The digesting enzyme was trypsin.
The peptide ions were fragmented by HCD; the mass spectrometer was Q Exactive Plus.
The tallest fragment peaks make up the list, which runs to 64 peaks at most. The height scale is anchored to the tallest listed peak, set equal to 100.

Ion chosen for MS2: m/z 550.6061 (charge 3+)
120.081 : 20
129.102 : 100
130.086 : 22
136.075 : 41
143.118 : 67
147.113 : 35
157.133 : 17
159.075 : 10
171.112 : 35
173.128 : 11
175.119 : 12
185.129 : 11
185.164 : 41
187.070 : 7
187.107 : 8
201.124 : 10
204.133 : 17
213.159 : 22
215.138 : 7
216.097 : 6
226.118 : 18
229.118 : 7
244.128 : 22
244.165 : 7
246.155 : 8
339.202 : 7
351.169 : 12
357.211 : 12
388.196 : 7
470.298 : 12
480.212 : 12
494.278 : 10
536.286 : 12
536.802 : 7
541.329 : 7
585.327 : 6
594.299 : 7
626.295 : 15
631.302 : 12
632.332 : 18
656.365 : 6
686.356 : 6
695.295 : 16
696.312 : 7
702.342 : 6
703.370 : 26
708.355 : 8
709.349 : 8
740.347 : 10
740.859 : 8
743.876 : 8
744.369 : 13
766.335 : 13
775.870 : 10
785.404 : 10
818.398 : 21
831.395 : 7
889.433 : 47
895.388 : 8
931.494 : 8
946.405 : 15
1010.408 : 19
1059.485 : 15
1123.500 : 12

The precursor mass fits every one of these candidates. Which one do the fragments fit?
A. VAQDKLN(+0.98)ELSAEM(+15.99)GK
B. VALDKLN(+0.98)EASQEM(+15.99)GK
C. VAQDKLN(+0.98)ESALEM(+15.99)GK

Candidate B. Matched ions (b and y): 7 for A, 13 for B and 7 for C.

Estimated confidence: secure
Ions assigned:
- 129.102: y1-H2O
- 143.118: a2
- 147.113: y1
- 171.112: b2
- 130.086: y1-NH3
- 1010.408: y9
- 204.133: y2
- 695.295: y6
- 946.405: y9-CH4SO
- 626.295: y11++
- 766.335: y7
- 351.169: y3
- 1123.500: y10
- 470.298: LDKL internal
- 631.302: y6-CH4SO
- 480.212: y4
- 357.211: LDK internal
- 775.870: y14++
- 740.347: y13++
- 708.355: y13-CH4SO++
- 895.388: y8
- 187.107: y2-NH3
- 743.876: y14-CH4SO++
- 594.299: y11-CH4SO++
- 702.342: y7-CH4SO